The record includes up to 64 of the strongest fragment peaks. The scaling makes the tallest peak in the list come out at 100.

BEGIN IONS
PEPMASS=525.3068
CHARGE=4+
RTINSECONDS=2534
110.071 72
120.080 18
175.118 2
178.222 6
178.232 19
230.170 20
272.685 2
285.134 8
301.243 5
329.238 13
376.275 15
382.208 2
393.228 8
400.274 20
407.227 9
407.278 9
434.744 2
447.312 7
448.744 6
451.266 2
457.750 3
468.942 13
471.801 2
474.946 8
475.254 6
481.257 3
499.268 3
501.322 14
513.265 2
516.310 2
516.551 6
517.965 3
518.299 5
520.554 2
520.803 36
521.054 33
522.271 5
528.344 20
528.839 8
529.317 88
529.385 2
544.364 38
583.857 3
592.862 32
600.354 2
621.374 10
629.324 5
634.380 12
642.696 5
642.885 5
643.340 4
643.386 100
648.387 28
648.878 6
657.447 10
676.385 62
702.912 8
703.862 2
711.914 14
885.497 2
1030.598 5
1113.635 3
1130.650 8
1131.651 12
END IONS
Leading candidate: [TMT6plex]-VAEFHTELERLPAK[TMT6plex], very high
Modified residues: a TMT 6/10/11-plex tag on the N-terminus and a TMT 6/10/11-plex tag on K14; Molecular formula: C90[13C]8H158N22[15N]2O26; Theoretical neutral mass: 2097.1988 Da; Error: -0.3 ppm; Matched intensity: 83%; Bond coverage: 13 of 13; Species: Rattus norvegicus; Residues the ladder does not order: none
Assignments: immonium H = 110.07, immonium F = 120.08, intact tag = 230.17, y3^2+ = 272.69, FH internal = 285.13, a1 = 301.24, b1 = 329.24, y1 = 376.28, y11^4+ = 393.23, b2 = 400.27, b5^2+ = 407.23, y5^2+ = 407.28, y2 = 447.31, b6-18^2+ = 448.74, b6^2+ = 457.75, y6^2+ = 471.80, y10^3+ = 474.95, b10^3+ = 481.26, a3 = 501.32, b7-18^2+ = 513.27, p-18^4+ = 520.80, p-17^4+ = 521.05, b7^2+ = 522.27, y7^2+ = 528.34, b3 = 529.32, y3 = 544.36, y8-18^2+ = 583.86, y8^2+ = 592.86, y9-18^2+ = 634.38, b9^2+ = 643.34, y9^2+ = 643.39, a4 = 648.39, y4 = 657.45, b4 = 676.39, y10-18^2+ = 702.91, y10^2+ = 711.91, y13^2+ = 885.50

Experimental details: The biological source of the sample is Rattus norvegicus. The peptides come from proteins digested with trypsin. MS2 spectra: HCD, acquired on Q Exactive.